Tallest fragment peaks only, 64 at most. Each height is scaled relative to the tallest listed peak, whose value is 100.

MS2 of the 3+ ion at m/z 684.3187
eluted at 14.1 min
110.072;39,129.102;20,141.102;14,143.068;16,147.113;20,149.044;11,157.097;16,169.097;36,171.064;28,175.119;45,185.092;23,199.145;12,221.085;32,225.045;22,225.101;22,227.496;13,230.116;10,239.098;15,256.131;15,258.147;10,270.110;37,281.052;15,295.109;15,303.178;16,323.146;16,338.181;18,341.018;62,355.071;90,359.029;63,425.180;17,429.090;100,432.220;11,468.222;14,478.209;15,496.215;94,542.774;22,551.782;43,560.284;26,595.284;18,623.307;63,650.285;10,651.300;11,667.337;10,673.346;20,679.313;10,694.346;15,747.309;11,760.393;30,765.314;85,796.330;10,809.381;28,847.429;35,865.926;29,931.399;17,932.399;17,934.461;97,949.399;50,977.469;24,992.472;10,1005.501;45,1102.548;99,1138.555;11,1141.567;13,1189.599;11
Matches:
#1 HSEAAPGDPSPASSSLQEQR (0.99)
Modifications: none
Elemental formula: C83H131N27O34
Monoisotopic mass: 2049.9352 Da
Precursor mass error: -0.4 ppm
Explained intensity: 55%
Bond coverage: 15 of 19
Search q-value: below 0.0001
Residues the ladder does not order: H1-S2, E3-A4, P6-G7, S15-L16
Assigned peaks: 1102.548 y10+; 934.461 y8+; 496.215 b5+; 765.314 b8+; 949.399 b10+; 175.119 y1+; 1005.501 y9+; 551.782 y10++; 110.072 imm(H); 270.110 int. PGD; 169.097 int. AP; 847.429 y7+; 760.393 y6+; 560.284 y4+; 185.092 int. PS; 542.774 y10-H2O++; 225.101 b2+; 595.284 y11++; 932.399 b10-H2O+ 13C; 931.399 b10-H2O+; 425.180 b4+; 157.097 int. PS-CO; 303.178 y2+; 256.131 int. SPA; 478.209 b5-H2O+; 141.102 int. AP-CO; 468.222 a5+; 432.220 y3+; 1189.599 y11+; 747.309 b8-H2O+; 650.285 b7+

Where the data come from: The sample is from Bos taurus. The sample: strain: Holstein; material: rumen epithelium. Proteins were digested with trypsin. The peptide ions were fragmented by HCD; the mass spectrometer was Q Exactive HF.